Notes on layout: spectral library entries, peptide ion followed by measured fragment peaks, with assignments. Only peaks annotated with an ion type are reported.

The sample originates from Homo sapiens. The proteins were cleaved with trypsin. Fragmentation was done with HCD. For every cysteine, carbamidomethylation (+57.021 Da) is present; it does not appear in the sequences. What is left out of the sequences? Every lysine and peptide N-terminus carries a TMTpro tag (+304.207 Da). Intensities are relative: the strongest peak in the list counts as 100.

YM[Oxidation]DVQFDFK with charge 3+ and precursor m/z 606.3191
(120.081,74.46) [F immonium] | (235.107,10.82) [internal-FD-CO]
(263.069,5.07) [internal-M[Oxidation]D] | (263.102,5.47) [internal-FD]
(305.215,10.46) [cleaved tag] | (440.284,8.80) [a1]
(451.321,53.47) [y1] | (468.279,50.05) [b1]
(485.770,3.58) [y5-H2O^2] | (551.315,5.38) [b2-CH4SO]
(598.389,43.26) [y2] | (615.314,21.02) [b2]
(666.342,47.56) [b3-CH4SO] | (695.402,3.73) [y3-H2O]
(713.415,32.08) [y3] | (730.340,100.00) [b3]
(765.412,9.32) [b4-CH4SO] | (801.414,3.91) [a4]
(829.409,21.80) [b4] | (860.484,19.68) [y4]
(893.468,7.33) [b5-CH4SO] | (957.466,8.92) [b5]
(971.516,4.95) [y5-NH3]
Est. probability: 0.99

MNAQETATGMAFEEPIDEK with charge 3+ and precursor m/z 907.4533
(120.081,28.88) [F immonium] | (183.149,34.67) [internal-PI-CO]
(191.118,14.94) [internal-AF-CO] | (211.144,10.06) [internal-PI]
(219.113,9.30) [internal-AF] | (259.092,9.41) [internal-EE]
(277.118,13.88) [internal-FE] | (305.217,13.39) [cleaved tag]
(326.171,10.39) [internal-PID] | (436.258,16.21) [b1]
(451.322,42.04) [y1] | (453.268,15.84) [y5^2]
(550.301,27.71) [b2] | (580.365,43.46) [y2]
(621.337,41.63) [b3] | (695.391,69.04) [y3]
(749.395,56.01) [b4] | (808.475,15.41) [y4]
(878.437,53.86) [b5] | (905.528,100.00) [y5]
(961.475,9.47) [b6-H2O] | (979.485,22.14) [b6]
(1034.574,14.62) [y6] | (1050.522,22.49) [b7]
(1151.569,12.15) [b8] | (1163.613,10.38) [y7]
(1208.589,17.14) [b9]
Est. probability: 0.99

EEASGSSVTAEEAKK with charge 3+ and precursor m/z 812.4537
(305.215,54.47) [cleaved tag] | (434.258,62.15) [b1]
(451.320,100.00) [y1] | (477.833,26.68) [y3^2]
(542.354,27.13) [y4^2] | (563.299,75.69) [b2]
(606.876,23.65) [y5^2] | (634.335,58.78) [b3]
(642.395,24.78) [y6^2] | (692.918,23.19) [y7^2]
(721.367,43.73) [b4] | (778.389,23.69) [b5]
(806.448,24.04) [p-H2O^3] | (865.423,38.32) [b6]
(883.626,35.30) [y2] | (934.434,33.28) [b7-H2O]
(952.454,62.69) [b7] | (954.661,32.90) [y3]
(993.021,29.06) [b14^2] | (1051.514,38.07) [b8]
(1083.703,24.10) [y4] | (1152.569,36.11) [b9]
(1212.747,28.59) [y5] | (1283.777,27.77) [y6]
(1352.643,24.12) [b11] | (1384.837,32.23) [y7]
(1481.682,21.02) [b12]
Est. probability: 0.99

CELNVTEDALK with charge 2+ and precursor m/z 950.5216
(305.216,28.53) [cleaved tag] | (437.252,11.18) [a1]
(451.321,98.88) [y1] | (465.247,41.79) [b1]
(564.406,35.03) [y2] | (566.293,23.25) [a2]
(594.289,66.26) [b2] | (635.443,66.89) [y3]
(679.379,14.31) [a3] | (707.373,51.68) [b3]
(750.471,28.07) [y4] | (793.421,11.56) [a4]
(821.415,100.00) [b4] | (879.509,21.27) [y5]
(892.490,17.25) [a5] | (920.483,68.87) [b5]
(941.515,9.96) [p-H2O^2] | (980.560,48.42) [y6]
(1021.531,26.45) [b6] | (1079.631,17.86) [y7]
(1132.558,7.38) [b7-H2O] | (1150.571,16.60) [b7]
(1193.668,16.06) [y8] | (1265.600,59.76) [b8]
(1306.759,10.23) [y9] | (1336.636,33.15) [b9]
(1449.718,21.67) [b10]
Est. probability: 0.99